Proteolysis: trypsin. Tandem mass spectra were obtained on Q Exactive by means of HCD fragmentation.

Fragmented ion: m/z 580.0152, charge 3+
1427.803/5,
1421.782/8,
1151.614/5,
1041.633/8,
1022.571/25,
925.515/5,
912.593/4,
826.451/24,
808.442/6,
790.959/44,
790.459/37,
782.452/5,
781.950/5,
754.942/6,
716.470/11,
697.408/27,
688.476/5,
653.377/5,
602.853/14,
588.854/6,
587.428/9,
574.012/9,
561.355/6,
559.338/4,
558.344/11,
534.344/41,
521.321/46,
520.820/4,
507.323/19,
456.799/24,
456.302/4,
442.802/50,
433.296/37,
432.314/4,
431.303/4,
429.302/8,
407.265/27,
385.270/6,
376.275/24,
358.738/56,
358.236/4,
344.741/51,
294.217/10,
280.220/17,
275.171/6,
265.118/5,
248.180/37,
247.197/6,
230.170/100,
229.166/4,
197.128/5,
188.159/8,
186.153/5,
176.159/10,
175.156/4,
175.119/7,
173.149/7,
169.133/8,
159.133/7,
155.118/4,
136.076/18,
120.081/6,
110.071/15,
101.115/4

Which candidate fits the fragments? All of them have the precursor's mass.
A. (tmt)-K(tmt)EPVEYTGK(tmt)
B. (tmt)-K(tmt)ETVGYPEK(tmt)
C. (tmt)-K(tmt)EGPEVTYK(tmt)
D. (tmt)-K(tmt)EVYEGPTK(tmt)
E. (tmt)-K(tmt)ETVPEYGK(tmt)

A, that is, (tmt)-K(tmt)EPVEYTGK(tmt). Matches (b and y ions) = 19 for A, 7 for B, 7 for C, 7 for D and 10 for E.

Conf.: 0.99
Assigned peaks: 230.17 (whole tag) | 358.74 (b2++) | 521.32 (b5++) | 534.34 (y3) | 433.30 (y2) | 407.27 (b3++) | 697.41 (y4) | 1022.57 (y7) | 376.28 (y1) | 456.80 (b4++) | 826.45 (y5) | 136.08 (imm. Y) | 602.85 (b6++) | 716.47 (b2) | 294.22 (b1++) | 574.01 (precursor-H2O+++) | 587.43 (b1) | 169.13 (PV-CO internal) | 1041.63 (b5) | 808.44 (y5-H2O) | 925.52 (y6) | 653.38 (b7++) | 265.12 (YT internal) | 688.48 (a2) | 197.13 (PV internal) | 1151.61 (y8) | 912.59 (b4)